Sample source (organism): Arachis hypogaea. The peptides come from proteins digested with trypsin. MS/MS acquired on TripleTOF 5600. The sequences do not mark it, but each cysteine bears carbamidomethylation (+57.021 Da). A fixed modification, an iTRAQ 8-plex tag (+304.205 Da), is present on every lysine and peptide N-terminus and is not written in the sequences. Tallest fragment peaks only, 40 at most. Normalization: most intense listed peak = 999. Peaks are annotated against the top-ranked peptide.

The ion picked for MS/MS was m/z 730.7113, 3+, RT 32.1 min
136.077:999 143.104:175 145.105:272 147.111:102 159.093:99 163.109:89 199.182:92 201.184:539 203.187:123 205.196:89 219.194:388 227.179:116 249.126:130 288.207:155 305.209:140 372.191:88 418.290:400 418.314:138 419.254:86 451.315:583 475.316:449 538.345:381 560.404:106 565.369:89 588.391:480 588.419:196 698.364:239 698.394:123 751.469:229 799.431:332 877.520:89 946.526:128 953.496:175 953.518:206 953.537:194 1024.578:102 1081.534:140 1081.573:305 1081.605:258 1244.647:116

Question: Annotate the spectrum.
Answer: {"y1+": 451.315, "y2+": 538.345, "y3+": 698.394, "y4+": 799.431, "b1+": 418.290, "b2+": 475.316, "b3+": 588.391, "b4+": 751.469, "b6+": 953.518, "b7+": 1024.578, "b8+": 1081.573, "b9+": 1244.647, "a3+": 560.404, "Y immonium": 136.077, "tag ion": 305.209}

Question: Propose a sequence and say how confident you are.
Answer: LGIYSDAGYFTCSK
Estimated confidence: confident, 99%
Next best: none found

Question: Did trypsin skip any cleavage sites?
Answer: The peptide contains none.